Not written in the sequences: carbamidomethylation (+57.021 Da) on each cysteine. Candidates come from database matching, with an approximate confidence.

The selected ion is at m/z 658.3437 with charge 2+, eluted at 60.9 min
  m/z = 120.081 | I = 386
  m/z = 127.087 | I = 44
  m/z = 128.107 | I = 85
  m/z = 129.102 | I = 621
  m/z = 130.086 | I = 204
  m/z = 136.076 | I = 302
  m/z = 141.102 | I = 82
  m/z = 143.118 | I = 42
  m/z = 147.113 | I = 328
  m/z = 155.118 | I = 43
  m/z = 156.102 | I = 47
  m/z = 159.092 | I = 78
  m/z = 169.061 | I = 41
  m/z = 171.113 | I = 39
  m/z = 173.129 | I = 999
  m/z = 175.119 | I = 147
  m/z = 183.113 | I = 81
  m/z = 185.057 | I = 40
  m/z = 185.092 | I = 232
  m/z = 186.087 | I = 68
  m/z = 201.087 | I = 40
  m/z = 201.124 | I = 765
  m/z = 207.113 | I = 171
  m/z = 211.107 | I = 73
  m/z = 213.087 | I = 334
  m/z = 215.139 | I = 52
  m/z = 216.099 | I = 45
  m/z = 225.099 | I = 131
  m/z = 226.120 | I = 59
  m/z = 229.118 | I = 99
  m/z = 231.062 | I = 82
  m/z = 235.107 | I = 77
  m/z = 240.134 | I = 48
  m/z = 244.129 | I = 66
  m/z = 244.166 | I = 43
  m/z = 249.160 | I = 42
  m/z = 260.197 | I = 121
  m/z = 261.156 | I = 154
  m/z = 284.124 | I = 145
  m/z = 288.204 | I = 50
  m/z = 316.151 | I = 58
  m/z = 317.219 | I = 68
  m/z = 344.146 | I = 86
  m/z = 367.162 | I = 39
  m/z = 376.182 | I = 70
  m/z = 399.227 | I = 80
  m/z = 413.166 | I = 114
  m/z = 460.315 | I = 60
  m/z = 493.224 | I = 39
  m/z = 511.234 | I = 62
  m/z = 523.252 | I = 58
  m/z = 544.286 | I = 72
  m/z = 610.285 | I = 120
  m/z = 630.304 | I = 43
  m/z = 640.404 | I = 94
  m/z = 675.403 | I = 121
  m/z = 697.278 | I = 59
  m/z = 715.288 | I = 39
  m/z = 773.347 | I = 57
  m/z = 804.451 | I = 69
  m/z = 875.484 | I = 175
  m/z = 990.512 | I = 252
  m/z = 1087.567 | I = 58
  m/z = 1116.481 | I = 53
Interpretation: DIPDAETNSLLK, high
Molecular formula: C56H94N14O22
Calculated mass: 1314.6667 Da
Explained intensity: 39%
Bonds covered: 8 of 11
Protein: Glycosyl transferase, group 1 family protein (TDE_2034, Q73L31)
Protein positions: 189-200
Organism: Treponema denticola
Observed mass: 1314.673 Da
Stretches of unproven order: D1-I2, T7-N8, S9-L10
Ions assigned: y1 = 147.11, y2 = 260.20, y4 = 460.32, y6 = 675.40, y7 = 804.45, y8 = 875.48, y9 = 990.51, y10 = 1087.57, y10++ = 544.29, b2 = 229.12, y1-H2O = 129.10, y1-NH3 = 130.09, b2-H2O = 211.11, a2 = 201.12, internal PDA = 284.12, internal PDAE = 413.17

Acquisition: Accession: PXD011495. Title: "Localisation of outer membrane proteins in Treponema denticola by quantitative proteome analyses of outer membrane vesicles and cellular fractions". Species sampled: Treponema denticola ATCC 35405. Sample details: strain: ATCC 35405. The sample was digested using trypsin. The fragmentation method was HCD, and the measurements were made on Q Exactive.